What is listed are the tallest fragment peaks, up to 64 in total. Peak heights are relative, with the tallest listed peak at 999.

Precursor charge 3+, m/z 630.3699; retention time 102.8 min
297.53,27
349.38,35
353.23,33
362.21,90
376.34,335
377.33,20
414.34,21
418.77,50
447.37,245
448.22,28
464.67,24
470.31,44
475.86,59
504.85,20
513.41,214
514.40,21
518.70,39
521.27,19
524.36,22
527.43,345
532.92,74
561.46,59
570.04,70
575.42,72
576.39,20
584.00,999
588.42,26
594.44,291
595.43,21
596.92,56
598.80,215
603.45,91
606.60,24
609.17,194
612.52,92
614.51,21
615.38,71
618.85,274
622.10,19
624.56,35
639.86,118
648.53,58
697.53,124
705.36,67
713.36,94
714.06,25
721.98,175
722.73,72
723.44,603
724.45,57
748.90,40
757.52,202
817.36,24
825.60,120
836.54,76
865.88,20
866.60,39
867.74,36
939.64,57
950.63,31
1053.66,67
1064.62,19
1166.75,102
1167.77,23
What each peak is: y1 +K[+229.1629] at 376.34, y2 +A at 447.37, y3 +M[+15.9949] at 594.44, y4 +E at 723.44, y4²⁺ at 362.21, y5 +I at 836.54, y5²⁺ at 418.77, y6 +N at 950.63, y6²⁺ at 475.86, y7 +N at 1064.62, y7²⁺ at 532.92, y8²⁺ +Q at 596.92, b2 +[+229.1629]-AL at 414.34, b3 +V at 513.41, b5 +IA at 697.53, b6 +Q at 825.60, b7 +N at 939.64, b7²⁺ at 470.31, b8 +N at 1053.66, b8²⁺ at 527.43, b9 +I at 1166.75, b9²⁺ at 584.00, b10²⁺ +E at 648.53, b11²⁺ +M[+15.9949] at 721.98, b12²⁺ +A at 757.52, y1 iso1 at 377.33, y2 iso1 at 448.22, b3 iso1 at 514.40, y3 iso1 at 595.43, y4 iso1 at 724.45, b9 iso1 at 1167.77
Peptide: [+229.1629]-ALVIAQNNIEM[+15.9949]AK[+229.1629]
How sure: 99%
Calculated monoisotopic mass: 1888.0858 Da; Matched intensity: 69%; Backbone bonds with an ion: 10 of 12; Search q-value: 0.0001; Source protein: E3 ubiquitin-protein ligase CBL (CBL, P22681); Protein's organism: Homo sapiens; Precursor neutral mass: 1888.088 Da; Order taken from the database: A1-L2, I4-A5

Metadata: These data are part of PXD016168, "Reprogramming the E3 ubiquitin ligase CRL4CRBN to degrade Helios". The sample was prepared from Homo sapiens. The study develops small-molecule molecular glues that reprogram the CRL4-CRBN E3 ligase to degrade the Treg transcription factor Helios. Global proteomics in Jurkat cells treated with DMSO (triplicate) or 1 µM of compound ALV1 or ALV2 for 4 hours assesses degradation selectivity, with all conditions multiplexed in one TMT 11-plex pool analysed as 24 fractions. Recorded for this sample: run type: fraction series; strain: Jurkat; material: cells; health: T-cell acute lymphoblastic leukemia cell line; time: 4 hours; tmt channels: vehicle (DMSO) x3, ALV1 1 µM, ALV2 1 µM; fraction: 8. Enzyme: trypsin. Instrument and fragmentation method: Orbitrap Fusion Lumos, CID. The fragment scans are low resolution (about ±0.5 m/z).